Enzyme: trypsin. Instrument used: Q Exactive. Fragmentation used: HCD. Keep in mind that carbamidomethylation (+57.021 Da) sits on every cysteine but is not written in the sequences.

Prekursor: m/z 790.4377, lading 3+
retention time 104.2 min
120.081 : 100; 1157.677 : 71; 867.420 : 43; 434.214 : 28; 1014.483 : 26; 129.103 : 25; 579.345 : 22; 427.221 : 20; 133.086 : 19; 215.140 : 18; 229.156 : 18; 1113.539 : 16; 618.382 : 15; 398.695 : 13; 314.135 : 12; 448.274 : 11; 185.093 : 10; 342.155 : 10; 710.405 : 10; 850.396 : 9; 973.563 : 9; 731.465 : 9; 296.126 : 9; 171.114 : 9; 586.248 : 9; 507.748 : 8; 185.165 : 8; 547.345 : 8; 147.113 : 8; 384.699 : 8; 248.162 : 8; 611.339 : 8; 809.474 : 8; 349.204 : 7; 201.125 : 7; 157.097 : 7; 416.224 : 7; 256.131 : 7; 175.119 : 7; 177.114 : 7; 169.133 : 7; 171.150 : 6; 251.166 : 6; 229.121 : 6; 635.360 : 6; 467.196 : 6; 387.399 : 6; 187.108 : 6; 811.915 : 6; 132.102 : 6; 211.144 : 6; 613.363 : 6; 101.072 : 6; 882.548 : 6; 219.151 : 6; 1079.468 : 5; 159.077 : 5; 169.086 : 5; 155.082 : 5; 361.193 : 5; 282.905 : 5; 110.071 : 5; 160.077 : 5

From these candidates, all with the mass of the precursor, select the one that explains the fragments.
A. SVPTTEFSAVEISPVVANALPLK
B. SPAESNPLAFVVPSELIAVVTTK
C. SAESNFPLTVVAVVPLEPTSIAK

B fits best.

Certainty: 98%
Peak identities: y1 147.113 | y2 248.162 | y3 349.204 | y4 448.274 | y5 547.345 | y6 618.382 | y7 731.465 | y11 1157.677 | y11^2+ 579.345 | b2 185.093 | b3 256.131 | b6 586.248 | b9 867.420 | b10 1014.483 | b11 1113.539 | y1-18 129.103 | b9-17 850.396 | a2 157.097 | AV internal 171.114 | VT internal 201.125 | PL internal 211.144 | PSE-18 internal 296.126 | PSE internal 314.135 | PSEL internal 427.221 | PSELIA internal 611.339 | immonium F 120.081